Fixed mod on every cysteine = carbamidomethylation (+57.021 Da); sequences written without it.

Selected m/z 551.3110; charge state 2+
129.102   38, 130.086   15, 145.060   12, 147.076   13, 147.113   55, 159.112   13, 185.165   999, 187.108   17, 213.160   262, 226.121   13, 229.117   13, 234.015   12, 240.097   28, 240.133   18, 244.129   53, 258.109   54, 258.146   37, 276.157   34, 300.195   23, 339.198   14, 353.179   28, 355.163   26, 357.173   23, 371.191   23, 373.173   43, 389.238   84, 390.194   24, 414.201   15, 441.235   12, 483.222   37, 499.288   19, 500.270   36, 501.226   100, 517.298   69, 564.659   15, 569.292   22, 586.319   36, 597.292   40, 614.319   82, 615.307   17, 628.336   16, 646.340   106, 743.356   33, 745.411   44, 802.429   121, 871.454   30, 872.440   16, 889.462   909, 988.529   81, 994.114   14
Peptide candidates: {"LVSGVEQIEK": "99%"}
Chemical formula: C48H84N12O17 | Theoretical neutral mass: 1100.6077 Da | Mass error: -0.3 ppm | Intensity explained: 86% | Bond coverage: 9 of 9 | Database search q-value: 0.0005 | Residues whose order the peaks leave open: none
Peak labels: 185.17 -> a2, 889.46 -> y8, 213.16 -> b2, 802.43 -> y7, 646.34 -> y5, 389.24 -> y3, 988.53 -> y9, 517.30 -> y4, 147.11 -> y1, 258.11 -> int(EQ), 244.13 -> int(VSG), 745.41 -> y6, 373.17 -> int(SGVE), 129.10 -> y1-H2O, 258.15 -> y2-H2O, 500.27 -> y4-NH3, 276.16 -> y2, 871.45 -> y8-H2O, 353.18 -> int(EQI-H2O), 240.10 -> int(EQ-H2O), 300.20 -> b3, 371.19 -> int(EQI), 499.29 -> y4-H2O, 187.11 -> int(VS), 628.34 -> y5-H2O, 872.44 -> y8-NH3, 130.09 -> y1-NH3, 414.20 -> int(GVEQ), 159.11 -> int(VS-CO), 229.12 -> int(VE), 145.06 -> int(SG)

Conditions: Protease used: trypsin. MS instrument: Q Exactive HF.